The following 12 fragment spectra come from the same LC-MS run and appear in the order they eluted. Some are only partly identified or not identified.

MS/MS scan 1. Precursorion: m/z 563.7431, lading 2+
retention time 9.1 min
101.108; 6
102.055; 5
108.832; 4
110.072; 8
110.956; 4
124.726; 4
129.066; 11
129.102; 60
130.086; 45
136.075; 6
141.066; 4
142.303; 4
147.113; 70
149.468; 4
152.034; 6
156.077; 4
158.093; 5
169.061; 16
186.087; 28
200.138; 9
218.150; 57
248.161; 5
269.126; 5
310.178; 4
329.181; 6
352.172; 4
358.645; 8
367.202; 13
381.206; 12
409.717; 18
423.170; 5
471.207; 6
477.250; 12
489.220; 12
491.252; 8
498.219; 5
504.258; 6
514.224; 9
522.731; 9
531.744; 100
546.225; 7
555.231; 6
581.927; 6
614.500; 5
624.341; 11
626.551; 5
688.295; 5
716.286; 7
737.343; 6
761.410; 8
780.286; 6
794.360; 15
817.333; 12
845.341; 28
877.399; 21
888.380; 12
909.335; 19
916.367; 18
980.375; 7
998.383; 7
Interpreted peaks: 147.113 = y1; 218.150 = y2; 498.219 = y4; 737.343 = y7; 794.360 = y8; 471.207 = y9^2; 186.087 = b2; 780.286 = b8; 909.335 = b9; 980.375 = b10; 129.102 = y1-H2O; 130.086 = y1-NH3; 200.138 = y2-H2O; 329.181 = y3-H2O; 877.399 = y9-CH4SO; 169.061 = b2-NH3; 269.126 = b3-CH4SO; 845.341 = b9-CH4SO; 158.093 = a2; 531.744 = precursor-CH4SO^2; 555.231 = precursor-NH3^2; 101.108 = imm. K; 102.055 = imm. E
Proposed sequence: GQM[Oxidation]GPAAEEAK with a sodium ion in place of a proton (+21.982 Da) (unlocalised)
Confidence: fairly high

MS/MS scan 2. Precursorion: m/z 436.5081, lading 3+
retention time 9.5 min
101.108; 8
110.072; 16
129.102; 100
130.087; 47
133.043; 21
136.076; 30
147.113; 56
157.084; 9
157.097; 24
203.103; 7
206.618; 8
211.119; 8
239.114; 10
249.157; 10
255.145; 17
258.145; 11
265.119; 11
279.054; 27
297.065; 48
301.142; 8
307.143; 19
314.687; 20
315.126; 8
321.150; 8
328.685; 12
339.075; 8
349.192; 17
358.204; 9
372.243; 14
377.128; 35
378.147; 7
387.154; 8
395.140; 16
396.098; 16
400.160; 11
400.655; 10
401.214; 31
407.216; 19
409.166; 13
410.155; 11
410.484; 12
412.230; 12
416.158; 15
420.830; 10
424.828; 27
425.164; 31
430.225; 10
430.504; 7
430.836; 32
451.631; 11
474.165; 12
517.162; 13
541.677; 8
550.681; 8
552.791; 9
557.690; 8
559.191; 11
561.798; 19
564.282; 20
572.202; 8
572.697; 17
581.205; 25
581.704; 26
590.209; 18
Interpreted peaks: 147.113 = y1; 315.126 = y5^2; 409.166 = y7^2; 590.209 = y10^2; 581.205 = b10^2; 129.102 = y1-H2O; 130.087 = y1-NH3; 258.145 = y2-H2O; 400.160 = y7-H2O^2; 400.655 = y7-NH3^2; 474.165 = b4-NH3; 451.631 = b8-NH3^2; 572.202 = b10-H2O^2; 572.697 = b10-NH3^2; 101.108 = a1; 430.504 = precursor-H2O^3; 430.836 = precursor-NH3^3; 133.043 = imm. C(cam); 581.704 = b10^2 iso1
Proposed sequence: KC[Carbamidomethyl]SDSTSDLEK + a calcium ion in place of two protons (+37.947 Da) (site open)
Confidence: very low

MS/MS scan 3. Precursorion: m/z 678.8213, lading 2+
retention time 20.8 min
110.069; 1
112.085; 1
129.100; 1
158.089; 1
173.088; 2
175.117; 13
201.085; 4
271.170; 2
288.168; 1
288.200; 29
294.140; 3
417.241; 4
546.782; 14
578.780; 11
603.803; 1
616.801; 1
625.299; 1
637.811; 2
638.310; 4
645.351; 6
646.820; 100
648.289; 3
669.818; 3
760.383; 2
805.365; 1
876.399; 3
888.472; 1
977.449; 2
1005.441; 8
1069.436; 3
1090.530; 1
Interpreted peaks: nothing assigned
Proposed sequence: no peptide assigned

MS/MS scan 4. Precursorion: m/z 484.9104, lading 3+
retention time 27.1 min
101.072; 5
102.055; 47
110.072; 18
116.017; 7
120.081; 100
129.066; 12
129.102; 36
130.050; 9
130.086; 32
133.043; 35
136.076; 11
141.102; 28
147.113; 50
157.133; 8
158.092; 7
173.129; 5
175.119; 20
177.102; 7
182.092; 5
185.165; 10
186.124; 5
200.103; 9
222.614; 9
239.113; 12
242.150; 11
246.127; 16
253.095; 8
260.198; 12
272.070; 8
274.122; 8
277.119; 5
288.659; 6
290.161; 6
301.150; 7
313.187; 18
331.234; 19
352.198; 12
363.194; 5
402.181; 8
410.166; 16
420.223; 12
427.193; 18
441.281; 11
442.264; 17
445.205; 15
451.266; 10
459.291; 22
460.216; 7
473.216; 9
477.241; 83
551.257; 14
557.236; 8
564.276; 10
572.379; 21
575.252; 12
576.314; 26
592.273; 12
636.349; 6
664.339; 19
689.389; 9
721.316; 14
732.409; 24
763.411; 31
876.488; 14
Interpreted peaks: 147.113 = y1; 260.198 = y2; 331.234 = y3; 459.291 = y4; 572.379 = y5; 732.409 = y6; 301.150 = b2; 445.205 = b4; 592.273 = b5; 721.316 = b6; 129.102 = y1-H2O; 130.086 = y1-NH3; 441.281 = y4-H2O; 442.264 = y4-NH3; 427.193 = b4-H2O; 575.252 = b5-NH3; 564.276 = a5; 313.187 = int. IQA; 402.181 = int. C[Carbamidomethyl]IQ; 473.216 = int. C[Carbamidomethyl]IQA; 101.072 = imm. Q; 102.055 = imm. E; 120.081 = imm. F; 133.043 = imm. C(cam)
Proposed sequence: K[Carbamidomethyl]DGSFEC[Carbamidomethyl]IQAIK
Confidence: low
Also possible: [Carbamidomethyl]-KDGSFEC[Carbamidomethyl]IQAIK [very low]
The fragments leave the site open.

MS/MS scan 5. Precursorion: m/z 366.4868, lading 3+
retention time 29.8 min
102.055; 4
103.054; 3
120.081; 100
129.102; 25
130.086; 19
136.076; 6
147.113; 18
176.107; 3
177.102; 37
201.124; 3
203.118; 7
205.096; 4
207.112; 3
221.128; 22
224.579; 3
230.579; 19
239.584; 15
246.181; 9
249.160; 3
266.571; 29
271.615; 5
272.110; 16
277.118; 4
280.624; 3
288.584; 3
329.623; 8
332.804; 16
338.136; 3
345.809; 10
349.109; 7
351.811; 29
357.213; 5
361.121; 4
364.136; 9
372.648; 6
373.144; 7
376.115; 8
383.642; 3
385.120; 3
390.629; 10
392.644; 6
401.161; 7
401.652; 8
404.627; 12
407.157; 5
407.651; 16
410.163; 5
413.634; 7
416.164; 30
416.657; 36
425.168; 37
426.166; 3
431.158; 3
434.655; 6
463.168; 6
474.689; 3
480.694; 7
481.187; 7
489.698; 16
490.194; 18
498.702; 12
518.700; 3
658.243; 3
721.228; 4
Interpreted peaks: 147.113 = y1; 246.181 = y2; 338.136 = y5^2; 425.168 = y7^2; 498.702 = y8^2; 332.804 = y8^3; 129.102 = y1-H2O; 130.086 = y1-NH3; 357.213 = y3-H2O; 658.243 = y5-NH3; 329.623 = y5-NH3^2; 372.648 = y6-H2O^2; 416.164 = y7-H2O^2; 416.657 = y7-NH3^2; 489.698 = y8-H2O^2; 490.194 = y8-NH3^2; 221.128 = a2; 277.118 = int. FE; 102.055 = imm. E; 120.081 = imm. F
Proposed sequence: TFSSDFEVK with a calcium ion in place of two protons (+37.947 Da); the site is not settled
Confidence: fairly high

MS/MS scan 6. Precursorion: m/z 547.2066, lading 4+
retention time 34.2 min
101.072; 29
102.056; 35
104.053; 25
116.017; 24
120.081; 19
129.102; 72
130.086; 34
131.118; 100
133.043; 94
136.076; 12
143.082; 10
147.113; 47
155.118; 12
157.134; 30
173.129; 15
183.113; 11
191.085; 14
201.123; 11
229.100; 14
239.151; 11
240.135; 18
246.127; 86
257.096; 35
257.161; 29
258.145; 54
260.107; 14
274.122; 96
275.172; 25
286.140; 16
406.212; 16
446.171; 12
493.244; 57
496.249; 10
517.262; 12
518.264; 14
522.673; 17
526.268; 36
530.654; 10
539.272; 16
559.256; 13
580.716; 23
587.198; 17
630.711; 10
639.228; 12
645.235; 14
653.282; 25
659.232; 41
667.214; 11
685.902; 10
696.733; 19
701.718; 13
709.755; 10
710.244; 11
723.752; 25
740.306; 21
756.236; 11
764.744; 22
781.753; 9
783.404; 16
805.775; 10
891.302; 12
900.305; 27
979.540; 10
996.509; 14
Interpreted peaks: 147.113 = y1; 275.172 = y2; 406.212 = y3; 493.244 = y4; 740.306 = y6; 764.744 = y12^2; 900.305 = y15^2; 274.122 = b2; 559.256 = b5; 129.102 = y1-H2O; 130.086 = y1-NH3; 257.161 = y2-H2O; 258.145 = y2-NH3; 756.236 = y12-NH3^2; 805.775 = y13-NH3^2; 891.302 = y15-H2O^2; 246.127 = a2; 286.140 = int. LGD; 446.171 = int. C[Carbamidomethyl]LGD; 101.072 = imm. Q; 102.056 = imm. E; 104.053 = imm. M; 133.043 = imm. C(cam)
Proposed sequence: LC[Carbamidomethyl]LGDVC[Carbamidomethyl]TC[Carbamidomethyl]AEESC[Carbamidomethyl]SMQK plus a potassium ion in place of a proton (+37.956 Da), site not determined
Confidence: fairly high

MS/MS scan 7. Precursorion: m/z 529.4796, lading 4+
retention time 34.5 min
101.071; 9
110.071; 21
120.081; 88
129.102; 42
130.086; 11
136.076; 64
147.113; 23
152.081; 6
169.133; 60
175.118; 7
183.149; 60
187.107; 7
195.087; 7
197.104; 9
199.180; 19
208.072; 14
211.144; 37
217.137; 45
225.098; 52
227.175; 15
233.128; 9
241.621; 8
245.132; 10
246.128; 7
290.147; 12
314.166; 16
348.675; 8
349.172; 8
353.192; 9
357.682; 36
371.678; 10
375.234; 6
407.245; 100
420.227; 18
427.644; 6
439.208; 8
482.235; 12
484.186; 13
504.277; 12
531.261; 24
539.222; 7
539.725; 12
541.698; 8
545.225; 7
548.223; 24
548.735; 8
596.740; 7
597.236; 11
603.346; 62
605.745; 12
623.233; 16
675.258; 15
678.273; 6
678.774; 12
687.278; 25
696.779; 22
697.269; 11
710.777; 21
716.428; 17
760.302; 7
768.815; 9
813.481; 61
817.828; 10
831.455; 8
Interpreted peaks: 147.113 = y1; 420.227 = y3; 605.745 = y10^2; 687.278 = y11^2; 768.815 = y12^2; 225.098 = b2; 353.192 = b3; 482.235 = b4; 241.621 = b4^2; 290.147 = b5^2; 371.678 = b6^2; 675.258 = b11^2; 710.777 = b12^2; 129.102 = y1-H2O; 130.086 = y1-NH3; 531.261 = y4-NH3; 596.740 = y10-H2O^2; 597.236 = y10-NH3^2; 678.273 = y11-H2O^2; 760.302 = y12-NH3^2; 197.104 = a2; 101.071 = imm. Q; 110.071 = imm. H; 120.081 = imm. F; 136.076 = imm. Y
Proposed sequence: SHKEPYYDYAGAFQC[Carbamidomethyl]LK with a calcium ion in place of two protons (+37.947 Da) (unlocalised)
Confidence: fairly high

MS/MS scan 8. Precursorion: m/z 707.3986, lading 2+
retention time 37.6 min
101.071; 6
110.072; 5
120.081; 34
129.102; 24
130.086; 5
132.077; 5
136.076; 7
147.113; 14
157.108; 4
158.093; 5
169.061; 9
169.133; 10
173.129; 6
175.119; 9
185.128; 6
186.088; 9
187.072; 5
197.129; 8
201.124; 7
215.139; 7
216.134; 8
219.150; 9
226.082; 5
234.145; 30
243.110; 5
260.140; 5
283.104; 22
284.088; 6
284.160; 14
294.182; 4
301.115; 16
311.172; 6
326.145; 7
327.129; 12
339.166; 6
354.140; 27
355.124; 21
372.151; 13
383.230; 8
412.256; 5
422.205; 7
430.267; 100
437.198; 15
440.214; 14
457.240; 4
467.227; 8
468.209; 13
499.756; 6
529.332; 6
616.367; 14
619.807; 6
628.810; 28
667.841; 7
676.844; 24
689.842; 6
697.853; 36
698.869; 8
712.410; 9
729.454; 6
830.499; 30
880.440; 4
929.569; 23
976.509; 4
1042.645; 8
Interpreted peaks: 147.113 = y1; 234.145 = y2; 430.267 = y4; 529.332 = y5; 616.367 = y6; 729.454 = y7; 830.499 = y8; 929.569 = y9; 1042.645 = y10; 186.088 = b2; 301.115 = b3; 372.151 = b4; 129.102 = y1-H2O; 130.086 = y1-NH3; 216.134 = y2-H2O; 412.256 = y4-H2O; 169.061 = b2-NH3; 283.104 = b3-H2O; 284.088 = b3-NH3; 354.140 = b4-H2O; 355.124 = b4-NH3; 467.227 = b5-H2O; 468.209 = b5-NH3; 101.071 = a1; 158.093 = a2; 169.133 = int. VP-CO; 173.129 = int. VT-CO; 185.128 = int. AL; 187.072 = int. N[Deamidated]A; 197.129 = int. VP; 201.124 = int. VT; 215.139 = int. TL; 284.160 = int. SVP; 383.230 = int. SVPV
Proposed sequence: QGN[Deamidated]ALVTLSVPVSK
Confidence: medium
Also possible: Q[Deamidated]GNALVTLSVPVSK [very low]
The fragments leave the site open.

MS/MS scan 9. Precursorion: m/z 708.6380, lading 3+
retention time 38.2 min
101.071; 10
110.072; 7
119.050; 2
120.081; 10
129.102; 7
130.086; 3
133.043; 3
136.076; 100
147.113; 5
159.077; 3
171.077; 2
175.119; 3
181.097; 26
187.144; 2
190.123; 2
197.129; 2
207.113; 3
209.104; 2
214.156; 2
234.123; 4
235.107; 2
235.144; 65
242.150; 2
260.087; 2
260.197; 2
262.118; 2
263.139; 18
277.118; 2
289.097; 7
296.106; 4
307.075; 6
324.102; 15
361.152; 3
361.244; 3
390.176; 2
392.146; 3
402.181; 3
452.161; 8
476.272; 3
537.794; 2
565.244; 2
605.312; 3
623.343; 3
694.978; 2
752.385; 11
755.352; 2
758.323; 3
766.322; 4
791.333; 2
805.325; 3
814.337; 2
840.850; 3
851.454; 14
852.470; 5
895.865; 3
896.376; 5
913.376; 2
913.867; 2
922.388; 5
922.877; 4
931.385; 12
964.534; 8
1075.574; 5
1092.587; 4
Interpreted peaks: nothing assigned
Proposed sequence: no reliable match

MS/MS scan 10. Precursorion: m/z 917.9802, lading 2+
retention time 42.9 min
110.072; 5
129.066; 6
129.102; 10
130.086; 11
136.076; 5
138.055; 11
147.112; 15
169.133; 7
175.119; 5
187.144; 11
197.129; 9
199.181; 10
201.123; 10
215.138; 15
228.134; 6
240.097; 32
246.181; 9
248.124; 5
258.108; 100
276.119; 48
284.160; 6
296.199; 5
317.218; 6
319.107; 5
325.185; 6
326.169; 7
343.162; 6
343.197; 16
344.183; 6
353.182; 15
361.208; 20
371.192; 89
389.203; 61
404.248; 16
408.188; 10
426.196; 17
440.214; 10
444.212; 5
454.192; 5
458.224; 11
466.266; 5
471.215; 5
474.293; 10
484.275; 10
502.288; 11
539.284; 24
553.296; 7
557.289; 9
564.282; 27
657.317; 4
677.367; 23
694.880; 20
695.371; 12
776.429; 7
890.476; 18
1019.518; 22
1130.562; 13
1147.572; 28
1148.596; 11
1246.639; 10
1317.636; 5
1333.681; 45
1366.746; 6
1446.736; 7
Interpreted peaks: 147.112 = y1; 246.181 = y2; 317.218 = y3; 404.248 = y4; 564.282 = y5; 677.367 = y6; 776.429 = y7; 890.476 = y8; 1019.518 = y9; 1147.572 = y10; 1246.639 = y11; 1333.681 = y12; 1446.736 = y13; 276.119 = b3; 389.203 = b4; 502.288 = b5; 129.102 = y1-H2O; 130.086 = y1-NH3; 1130.562 = y10-NH3; 258.108 = b3-H2O; 371.192 = b4-H2O; 484.275 = b5-H2O; 248.124 = a3; 361.208 = a4; 474.293 = a5; 187.144 = int. TL-CO; 197.129 = int. TL-H2O; 201.123 = int. IS; 215.138 = int. TL; 228.134 = int. VQ; 319.107 = int. C[Carbamidomethyl]SA; 343.162 = int. ENV; 444.212 = int. SVQE
Proposed sequence: SSTLISVQENVLC[Carbamidomethyl]SAVK
Confidence: high
Modifications: carbamidomethylation on C13
Theoretical neutral mass: 1833.9506 Da
Source protein: LOW QUALITY PROTEIN: complement C3 (LOC106605127, A0ABM3ETE3)
Species: Salmo salar
Specificity: one end was not made by the enzyme

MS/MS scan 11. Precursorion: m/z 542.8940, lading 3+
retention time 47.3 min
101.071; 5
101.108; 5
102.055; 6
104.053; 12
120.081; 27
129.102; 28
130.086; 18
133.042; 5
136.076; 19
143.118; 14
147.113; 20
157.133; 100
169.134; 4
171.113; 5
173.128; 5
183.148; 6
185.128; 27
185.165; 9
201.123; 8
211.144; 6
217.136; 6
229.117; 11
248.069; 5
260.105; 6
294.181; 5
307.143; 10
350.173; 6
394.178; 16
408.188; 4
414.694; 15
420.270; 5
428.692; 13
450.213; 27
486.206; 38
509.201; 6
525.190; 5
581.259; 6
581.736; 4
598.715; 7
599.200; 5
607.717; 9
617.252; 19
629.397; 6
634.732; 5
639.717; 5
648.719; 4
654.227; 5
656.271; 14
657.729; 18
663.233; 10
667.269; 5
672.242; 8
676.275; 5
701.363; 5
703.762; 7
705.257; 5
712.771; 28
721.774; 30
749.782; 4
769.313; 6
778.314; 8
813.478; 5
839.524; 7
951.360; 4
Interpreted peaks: 147.113 = y1; 307.143 = y2; 394.178 = y3; 509.201 = y4; 656.271 = y5; 607.717 = y9^2; 672.242 = y10^2; 721.774 = y11^2; 778.314 = y12^2; 185.128 = b2; 129.102 = y1-H2O; 130.086 = y1-NH3; 598.715 = y9-H2O^2; 663.233 = y10-H2O^2; 712.771 = y11-H2O^2; 769.313 = y12-H2O^2; 157.133 = a2; 201.123 = int. VE-CO; 229.117 = int. VE; 248.069 = int. SC[Carbamidomethyl]; 101.108 = imm. K; 102.055 = imm. E; 120.081 = imm. F; 133.042 = imm. C(cam); 136.076 = imm. Y
Proposed sequence: ALVEYLEDFDSC[Carbamidomethyl]K with a calcium ion in place of two protons (+37.947 Da) (unlocalised)
Confidence: fairly high
Source protein: Complement component C6 (CO6, C0H9G0)
Species: Salmo salar

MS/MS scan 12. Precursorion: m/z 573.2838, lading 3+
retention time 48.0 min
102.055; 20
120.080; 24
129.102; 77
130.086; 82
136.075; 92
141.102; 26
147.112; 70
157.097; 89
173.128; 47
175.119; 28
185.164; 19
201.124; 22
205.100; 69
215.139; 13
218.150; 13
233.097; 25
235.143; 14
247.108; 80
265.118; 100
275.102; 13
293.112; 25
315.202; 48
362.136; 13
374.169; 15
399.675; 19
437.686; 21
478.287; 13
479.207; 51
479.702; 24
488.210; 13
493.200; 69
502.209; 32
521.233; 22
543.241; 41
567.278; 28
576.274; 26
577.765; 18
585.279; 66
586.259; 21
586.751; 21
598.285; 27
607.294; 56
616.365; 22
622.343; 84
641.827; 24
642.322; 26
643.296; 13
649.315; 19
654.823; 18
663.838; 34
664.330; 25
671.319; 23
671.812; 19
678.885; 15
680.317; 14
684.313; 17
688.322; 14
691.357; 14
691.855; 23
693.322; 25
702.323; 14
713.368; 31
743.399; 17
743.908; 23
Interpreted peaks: 147.112 = y1; 218.150 = y2; 315.202 = y3; 616.365 = y6; 607.294 = y11^2; 663.838 = y12^2; 713.368 = y13^2; 293.112 = b2; 129.102 = y1-H2O; 130.086 = y1-NH3; 201.124 = y2-NH3; 598.285 = y11-H2O^2; 654.823 = y12-H2O^2; 275.102 = b2-H2O; 374.169 = b3-H2O; 102.055 = a1; 265.118 = a2; 567.278 = precursor-H2O^3; 120.080 = imm. F; 136.075 = imm. Y
Proposed sequence: EYVLPSFEVSLTPAK with a calcium ion in place of two protons (+37.947 Da); the site is not settled
Confidence: fairly high

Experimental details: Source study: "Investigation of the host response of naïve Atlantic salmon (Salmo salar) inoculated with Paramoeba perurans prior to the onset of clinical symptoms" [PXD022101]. Derived from Salmo salar. The sample: material: blood serum. Proteins were subjected to digestion with trypsin. The measurements used Q Exactive as the mass spectrometer and HCD for fragmentation.